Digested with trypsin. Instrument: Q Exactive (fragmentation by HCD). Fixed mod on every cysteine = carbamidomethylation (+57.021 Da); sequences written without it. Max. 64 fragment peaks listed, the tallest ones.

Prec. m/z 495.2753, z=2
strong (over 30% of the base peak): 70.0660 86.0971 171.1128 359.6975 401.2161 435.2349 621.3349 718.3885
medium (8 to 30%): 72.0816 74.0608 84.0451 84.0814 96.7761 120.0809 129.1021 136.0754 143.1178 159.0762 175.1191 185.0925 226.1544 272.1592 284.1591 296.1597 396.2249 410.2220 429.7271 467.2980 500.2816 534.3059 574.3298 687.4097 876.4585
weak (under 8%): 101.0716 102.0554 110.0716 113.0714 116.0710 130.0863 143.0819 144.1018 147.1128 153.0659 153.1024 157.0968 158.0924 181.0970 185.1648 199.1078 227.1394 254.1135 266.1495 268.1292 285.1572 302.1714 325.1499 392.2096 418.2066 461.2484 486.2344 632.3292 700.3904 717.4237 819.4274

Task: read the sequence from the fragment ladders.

A neutral mass of 988.536 Da follows from the precursor at m/z 495.2753 with charge 2+.

y series from the C-terminal end, starting value H2O + H+ (19.018):
y1 175.1191: +156.1013 = R
y3 435.2349: +260.1158 = perhaps L/I + M(+15.99), or P + Y (order unknown)
y4 534.3059: +99.0710 = V
y5 621.3349: +87.0290 = S
y6 718.3885: +97.0536 = P
y8 876.4585: +158.0700 = perhaps A + S, or G + T (order unknown)
End of the y ladder to MH+: 113.08 = L/I

The b ions, taken from the N-terminus, build up from a proton (1.007):
b2 171.1128: +170.1055 = perhaps A + V, or G + L/I (order unknown)
b3 272.1592: +101.0464 = T

Given the precursor mass, the b ion at 171.1128 and the y ion at 876.4585 break bonds that are 57.02 apart: G

The steps fix LGTPSV[260.1158]R, where a mass stands for residues that they leave open. Mass does not tell L from I, so L stands for either.

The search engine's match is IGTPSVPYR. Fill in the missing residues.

260.1158 = PY (calculated 260.116)
Calculated mass 988.534 Da; observed 988.536 Da.

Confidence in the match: confident, 99%
Peak labels:
- 86.0971: immonium L/I
- 718.3885: y(6)
- 359.6975: y(6) 2+
- 435.2349: y(3)
- 70.0660: immonium P
- 401.2161: y(7)-H2O 2+
- 171.1128: b(2)
- 621.3349: y(5)
- 429.7271: y(8)-H2O 2+
- 74.0608: immonium T
- 72.0816: immonium V
- 175.1191: y(1)
- 876.4585: y(8)
- 143.1178: a(2)
- 534.3059: y(4)
- 284.1591: internal-PSV
- 272.1592: b(3)
- 159.0762: internal-GT
- 410.2220: y(7) 2+
- 185.0925: internal-PS
- 136.0754: immonium Y
- 266.1495: internal-PSV-H2O
- 181.0970: internal-TP-H2O
- 199.1078: internal-TP
- 418.2066: y(3)-NH3
- 153.1024: b(2)-H2O
- 158.0924: y(1)-NH3
- 157.0968: internal-PS-CO